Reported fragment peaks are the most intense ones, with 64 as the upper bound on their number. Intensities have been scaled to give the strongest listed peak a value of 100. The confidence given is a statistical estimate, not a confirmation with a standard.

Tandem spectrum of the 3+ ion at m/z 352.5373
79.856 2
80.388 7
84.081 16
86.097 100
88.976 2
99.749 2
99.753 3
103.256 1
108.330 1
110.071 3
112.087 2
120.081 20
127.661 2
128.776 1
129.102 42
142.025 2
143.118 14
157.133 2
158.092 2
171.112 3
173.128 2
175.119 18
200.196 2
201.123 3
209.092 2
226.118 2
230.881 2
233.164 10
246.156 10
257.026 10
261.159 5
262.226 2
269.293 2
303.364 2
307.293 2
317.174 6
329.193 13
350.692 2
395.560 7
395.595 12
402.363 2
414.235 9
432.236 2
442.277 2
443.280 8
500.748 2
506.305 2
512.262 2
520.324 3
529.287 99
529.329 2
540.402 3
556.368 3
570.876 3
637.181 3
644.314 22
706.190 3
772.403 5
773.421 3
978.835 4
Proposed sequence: LGLKDPWAR (prob. 99%)
Modified residues: none | Explained intensity: 58% | Bond coverage: 7 of 8 | From protein: NADH dehydrogenase [ubiquinone] 1 beta subcomplex subunit 3 (G4VBY8) | Residues: 30-38 | Precursor neutral mass: 1054.590 Da | Stretches of unproven order: L1-G2
Assigned peaks:
79.856 2 ?
80.388 7 ?
84.081 16 imm K-NH3
86.097 100 imm L/I
88.976 2 ?
99.749 2 ?
99.753 3 ?
103.256 1 ?
108.330 1 ?
110.071 3 ?
112.087 2 imm R-NH3
120.081 20 ?
127.661 2 ?
128.776 1 ?
129.102 42 ?
142.025 2 ?
143.118 14 a2
157.133 2 ?
158.092 2 y1-NH3
171.112 3 b2
173.128 2 ?
175.119 18 y1
200.196 2 ?
201.123 3 ?
209.092 2 ?
226.118 2 ?
230.881 2 ?
233.164 10 ?
246.156 10 y2
257.026 10 ?
261.159 5 ?
262.226 2 ?
269.293 2 ?
303.364 2 ?
307.293 2 ?
317.174 6 ?
329.193 13 ?
350.692 2 ?
395.560 7 ?
395.595 12 ?
402.363 2 ?
414.235 9 internal GLKD
432.236 2 y3
442.277 2 ?
443.280 8 ?
500.748 2 ?
506.305 2 ?
512.262 2 y4-NH3
520.324 3 ?
529.287 99 y4
529.329 2 ?
540.402 3 ?
556.368 3 ?
570.876 3 ?
637.181 3 ?
644.314 22 y5
706.190 3 ?
772.403 5 y6
773.421 3 ?
978.835 4 ?

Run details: Organism: Schistosoma mansoni. Conditions of this sample: material: esophageal fragment of adult worm; time: adult, 45 days after mouse infection. Peptides were generated by digestion with trypsin. The mass spectrometer used for acquisition was Q Exactive HF.